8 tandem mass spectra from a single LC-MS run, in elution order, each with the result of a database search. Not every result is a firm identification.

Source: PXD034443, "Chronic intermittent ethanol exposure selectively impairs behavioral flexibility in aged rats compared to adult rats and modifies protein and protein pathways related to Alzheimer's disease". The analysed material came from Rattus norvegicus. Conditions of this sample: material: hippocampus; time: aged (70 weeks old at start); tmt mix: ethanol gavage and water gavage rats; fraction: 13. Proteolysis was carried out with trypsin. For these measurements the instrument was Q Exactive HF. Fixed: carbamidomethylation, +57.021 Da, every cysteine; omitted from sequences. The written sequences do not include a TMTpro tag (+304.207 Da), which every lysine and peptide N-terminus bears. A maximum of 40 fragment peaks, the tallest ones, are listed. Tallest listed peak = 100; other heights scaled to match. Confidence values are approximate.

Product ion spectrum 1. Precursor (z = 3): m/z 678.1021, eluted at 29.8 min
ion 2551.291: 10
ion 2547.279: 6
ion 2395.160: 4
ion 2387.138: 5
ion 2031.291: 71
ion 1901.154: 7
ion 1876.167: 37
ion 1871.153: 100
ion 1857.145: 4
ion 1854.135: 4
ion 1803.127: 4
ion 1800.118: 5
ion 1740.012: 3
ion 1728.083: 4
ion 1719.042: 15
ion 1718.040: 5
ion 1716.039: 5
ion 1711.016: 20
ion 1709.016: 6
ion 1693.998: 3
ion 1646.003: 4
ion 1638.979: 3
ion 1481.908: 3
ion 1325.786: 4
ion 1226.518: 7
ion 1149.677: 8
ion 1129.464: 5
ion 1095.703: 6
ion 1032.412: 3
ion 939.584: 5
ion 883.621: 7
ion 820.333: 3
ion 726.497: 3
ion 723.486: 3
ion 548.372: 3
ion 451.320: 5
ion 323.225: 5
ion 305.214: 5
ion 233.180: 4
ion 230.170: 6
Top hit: AEKPDKK (confidence 0.90)
Share of listed intensity explained: 8%; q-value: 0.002; Order not shown by the fragments: A1-K3, P4-D5
Fragment annotation: 451.320 (y1), 883.621 (y2), 1095.703 (y4), 1149.677 (b5), 305.214 (whole tag)

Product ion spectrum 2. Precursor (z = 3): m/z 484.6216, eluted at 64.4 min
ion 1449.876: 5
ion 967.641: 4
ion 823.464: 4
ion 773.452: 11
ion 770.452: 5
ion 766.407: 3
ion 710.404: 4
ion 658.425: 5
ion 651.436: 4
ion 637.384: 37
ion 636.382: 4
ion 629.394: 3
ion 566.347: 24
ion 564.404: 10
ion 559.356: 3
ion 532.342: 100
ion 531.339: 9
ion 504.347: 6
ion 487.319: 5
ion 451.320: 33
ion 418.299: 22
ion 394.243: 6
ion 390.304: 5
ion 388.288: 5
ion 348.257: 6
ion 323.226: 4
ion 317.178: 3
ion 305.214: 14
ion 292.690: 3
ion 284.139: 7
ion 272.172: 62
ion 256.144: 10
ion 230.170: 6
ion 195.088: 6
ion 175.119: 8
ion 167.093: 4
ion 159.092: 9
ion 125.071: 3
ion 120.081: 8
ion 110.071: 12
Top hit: LNPWADK (confidence 0.99)
Share of listed intensity explained: 57%; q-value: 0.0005; Protein: Patatin-like phospholipase domain containing 6 (Pnpla6, M0R715); Order not shown by the fragments: none
Fragment annotation: 451.320 (y1), 566.347 (y2), 637.384 (y3), 823.464 (y4), 418.299 (b1), 532.342 (b2), 629.394 (b3), 390.304 (a1), 504.347 (a2), 256.144 (int(PW-CO)), 284.139 (int(PW)), 159.092 (imm W), 305.214 (whole tag)

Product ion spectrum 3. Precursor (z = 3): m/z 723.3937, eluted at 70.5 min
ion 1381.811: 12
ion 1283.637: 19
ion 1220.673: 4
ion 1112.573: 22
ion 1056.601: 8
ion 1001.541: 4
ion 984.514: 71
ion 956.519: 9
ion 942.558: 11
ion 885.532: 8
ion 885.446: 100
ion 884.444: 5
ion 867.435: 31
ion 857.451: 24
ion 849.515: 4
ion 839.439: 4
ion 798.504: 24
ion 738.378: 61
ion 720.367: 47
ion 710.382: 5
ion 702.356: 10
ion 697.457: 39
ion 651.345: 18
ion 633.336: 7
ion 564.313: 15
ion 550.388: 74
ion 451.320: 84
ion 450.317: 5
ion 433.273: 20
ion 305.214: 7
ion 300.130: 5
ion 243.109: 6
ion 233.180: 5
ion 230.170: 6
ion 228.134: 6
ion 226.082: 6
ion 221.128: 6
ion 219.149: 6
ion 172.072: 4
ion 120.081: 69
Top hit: QMSSFVQNGSTFVK (confidence 0.99)
Share of listed intensity explained: 91%; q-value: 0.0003; Protein: Glycogen debranching enzyme (Agl, A6HVA9); Order not shown by the fragments: none
Fragment annotation: 451.320 (y1), 550.388 (y2), 697.457 (y3), 798.504 (y4), 885.532 (y5), 942.558 (y6), 1056.601 (y7), 433.273 (b1), 564.313 (b2), 651.345 (b3), 738.378 (b4), 885.446 (b5), 984.514 (b6), 1112.573 (b7), 1283.637 (b9), 633.336 (b3-H2O), 720.367 (b4-H2O), 867.435 (b5-H2O), 710.382 (a4), 857.451 (a5), 956.519 (a6), 172.072 (int(NG)), 228.134 (int(VQ)), 243.109 (int(QN)), 300.130 (int(QNG)), 120.081 (imm F), 305.214 (whole tag)

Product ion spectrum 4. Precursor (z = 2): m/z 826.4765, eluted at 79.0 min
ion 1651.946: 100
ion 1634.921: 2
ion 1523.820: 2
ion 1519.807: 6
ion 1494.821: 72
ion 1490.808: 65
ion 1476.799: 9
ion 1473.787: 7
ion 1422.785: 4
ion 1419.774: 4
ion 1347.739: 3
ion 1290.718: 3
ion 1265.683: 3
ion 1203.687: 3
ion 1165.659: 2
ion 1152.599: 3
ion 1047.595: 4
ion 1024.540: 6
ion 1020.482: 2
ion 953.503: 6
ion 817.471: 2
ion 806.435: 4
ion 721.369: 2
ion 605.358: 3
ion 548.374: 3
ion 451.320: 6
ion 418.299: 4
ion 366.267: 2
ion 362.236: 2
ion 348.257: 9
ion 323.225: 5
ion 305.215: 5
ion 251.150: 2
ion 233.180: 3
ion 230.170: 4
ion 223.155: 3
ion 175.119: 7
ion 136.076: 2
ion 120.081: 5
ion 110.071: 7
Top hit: GSGVSNFAQLIVR (confidence 0.90)
Share of listed intensity explained: 41%; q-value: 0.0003; Order not shown by the fragments: G3-V4, S5-N6, I11-V12
Fragment annotation: 175.119 (y1), 1047.595 (y9), 1203.687 (y11), 1290.718 (y12), 362.236 (b1), 605.358 (b4), 806.435 (b6), 953.503 (b7), 1024.540 (b8), 1152.599 (b9), 1265.683 (b10), 817.471 (prec-H2O^2), 1651.946 (prec), 120.081 (imm F), 305.215 (whole tag)

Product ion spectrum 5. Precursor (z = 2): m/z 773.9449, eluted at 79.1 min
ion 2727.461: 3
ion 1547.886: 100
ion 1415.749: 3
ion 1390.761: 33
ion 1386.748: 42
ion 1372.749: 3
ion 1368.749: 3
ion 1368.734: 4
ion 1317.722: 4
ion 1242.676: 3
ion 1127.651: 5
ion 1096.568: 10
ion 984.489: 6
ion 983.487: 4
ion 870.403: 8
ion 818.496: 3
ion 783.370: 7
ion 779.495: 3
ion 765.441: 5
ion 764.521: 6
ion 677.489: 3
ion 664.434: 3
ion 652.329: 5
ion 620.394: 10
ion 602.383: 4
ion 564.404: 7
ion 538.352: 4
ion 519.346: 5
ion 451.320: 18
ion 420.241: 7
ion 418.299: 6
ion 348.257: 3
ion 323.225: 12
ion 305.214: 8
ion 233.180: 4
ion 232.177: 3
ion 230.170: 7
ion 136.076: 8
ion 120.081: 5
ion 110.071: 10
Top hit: DTMMSLLK (confidence 0.99)
Share of listed intensity explained: 23%; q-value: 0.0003; Protein: Lysophosphatidic acid receptor 1 (Lpar1, P61794); Order not shown by the fragments: T2-M3
Fragment annotation: 451.320 (y1), 564.404 (y2), 677.489 (y3), 764.521 (y4), 1127.651 (y7), 420.241 (b1), 652.329 (b3), 783.370 (b4), 870.403 (b5), 983.487 (b6), 1096.568 (b7), 305.214 (whole tag)

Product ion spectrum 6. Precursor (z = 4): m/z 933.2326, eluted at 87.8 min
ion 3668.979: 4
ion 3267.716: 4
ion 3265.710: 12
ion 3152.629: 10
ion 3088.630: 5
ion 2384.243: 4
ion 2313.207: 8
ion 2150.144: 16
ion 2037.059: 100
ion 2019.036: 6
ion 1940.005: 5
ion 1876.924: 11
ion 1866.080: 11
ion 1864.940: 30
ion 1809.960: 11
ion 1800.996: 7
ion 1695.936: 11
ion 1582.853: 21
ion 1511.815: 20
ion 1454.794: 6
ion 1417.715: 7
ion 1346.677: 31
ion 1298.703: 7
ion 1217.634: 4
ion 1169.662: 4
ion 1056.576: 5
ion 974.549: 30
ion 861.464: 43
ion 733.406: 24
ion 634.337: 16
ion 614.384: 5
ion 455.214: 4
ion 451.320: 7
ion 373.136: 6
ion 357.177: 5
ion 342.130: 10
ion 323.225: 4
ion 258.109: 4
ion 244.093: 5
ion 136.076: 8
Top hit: DVDVQIDQEAYLPEDIAGGVEIYNGDRK (confidence 0.99)
Share of listed intensity explained: 78%; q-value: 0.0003; Protein: ATPase H+ transporting V1 subunit E1 (Atp6v1e1, A0A8I6GFS9); Order not shown by the fragments: D1-D3, D7-Q8, E14-D15, G19-V20, Y23-R27
Fragment annotation: 451.320 (y1), 1056.576 (y6), 1169.662 (y7), 1298.703 (y8), 1454.794 (y10), 1511.815 (y11), 1582.853 (y12), 1695.936 (y13), 1940.005 (y15), 2037.059 (y16), 2150.144 (y17), 2313.207 (y18), 2384.243 (y19), 634.337 (b3), 733.406 (b4), 861.464 (b5), 974.549 (b6), 1217.634 (b8), 1346.677 (b9), 1417.715 (b10), 2019.036 (y16-H2O), 244.093 (int(DQ)), 258.109 (int(QE)), 342.130 (int(PED)), 357.177 (int(QID)), 373.136 (int(DQE)), 455.214 (int(LPED)), 136.076 (imm Y)

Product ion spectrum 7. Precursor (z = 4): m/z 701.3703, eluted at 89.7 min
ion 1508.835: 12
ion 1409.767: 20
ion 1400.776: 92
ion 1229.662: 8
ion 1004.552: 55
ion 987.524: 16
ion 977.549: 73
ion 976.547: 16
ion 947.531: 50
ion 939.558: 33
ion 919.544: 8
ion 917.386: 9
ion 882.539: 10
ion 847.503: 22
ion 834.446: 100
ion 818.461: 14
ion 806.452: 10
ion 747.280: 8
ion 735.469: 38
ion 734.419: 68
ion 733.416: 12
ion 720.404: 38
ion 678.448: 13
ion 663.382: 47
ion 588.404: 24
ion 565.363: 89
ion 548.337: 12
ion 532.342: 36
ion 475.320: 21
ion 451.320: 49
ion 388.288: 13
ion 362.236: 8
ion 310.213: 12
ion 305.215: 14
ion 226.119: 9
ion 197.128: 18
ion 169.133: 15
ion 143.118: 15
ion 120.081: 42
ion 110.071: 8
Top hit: GIGMGNLGPAGMGM(ox)EGIGFGINK (confidence 0.50); GIGMGNLGPAGM(ox)GMEGIGFGINK (confidence 0.45)
Same sequence; the site is what is uncertain.
Protein: Heterogeneous nuclear ribonucleoprotein M (Hnrnpm, Q62826)
Fragment annotation, taking the likeliest candidate: 451.320 (y1), 565.363 (y2), 678.448 (y3), 735.469 (y4), 882.539 (y5), 939.558 (y6), 362.236 (b1), 475.320 (b2), 532.342 (b3), 663.382 (b4), 720.404 (b5), 834.446 (b6), 947.531 (b7), 1004.552 (b8), 1229.662 (b11), 548.337 (y2-NH3), 987.524 (b8-NH3), 806.452 (a6), 226.119 (int(GPA)), 120.081 (imm F), 305.215 (whole tag)

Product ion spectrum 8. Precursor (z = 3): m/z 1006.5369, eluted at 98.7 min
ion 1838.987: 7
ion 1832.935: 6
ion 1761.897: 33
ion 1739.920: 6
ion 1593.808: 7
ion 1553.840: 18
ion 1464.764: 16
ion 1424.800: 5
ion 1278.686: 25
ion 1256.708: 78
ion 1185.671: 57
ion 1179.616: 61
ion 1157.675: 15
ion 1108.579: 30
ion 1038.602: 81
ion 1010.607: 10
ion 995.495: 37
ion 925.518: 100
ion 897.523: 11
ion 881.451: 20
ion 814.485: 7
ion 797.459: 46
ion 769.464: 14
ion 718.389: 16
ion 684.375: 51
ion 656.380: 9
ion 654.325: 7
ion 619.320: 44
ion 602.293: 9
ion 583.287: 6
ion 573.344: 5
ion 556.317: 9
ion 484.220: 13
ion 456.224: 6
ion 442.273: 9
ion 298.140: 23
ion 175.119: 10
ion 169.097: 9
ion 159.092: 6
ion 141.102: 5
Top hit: HNQIQLFAPAEWVALNYVPFAER (confidence 0.99)
Share of listed intensity explained: 98%; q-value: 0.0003; Protein: Protein MON2 homolog (Mon2, D3ZCG3); Order not shown by the fragments: P9-A10, P19-E22
Fragment annotation: 175.119 (y1), 619.320 (y5), 718.389 (y6), 881.451 (y7), 995.495 (y8), 1108.579 (y9), 1179.616 (y10), 1278.686 (y11), 1464.764 (y12), 1593.808 (y13), 1761.897 (y15), 1832.935 (y16), 442.273 (b1), 556.317 (b2), 684.375 (b3), 797.459 (b4), 925.518 (b5), 1038.602 (b6), 1185.671 (b7), 1256.708 (b8), 1424.800 (b10), 1553.840 (b11), 1739.920 (b12), 1838.987 (b13), 602.293 (y5-NH3), 656.380 (a3), 769.464 (a4), 897.523 (a5), 1010.607 (a6), 1157.675 (a7), 141.102 (int(AP-CO)), 169.097 (int(AP)), 298.140 (int(PAE)), 484.220 (int(PAEW)), 583.287 (int(PAEWV)), 654.325 (int(PAEWVA)), 159.092 (imm W)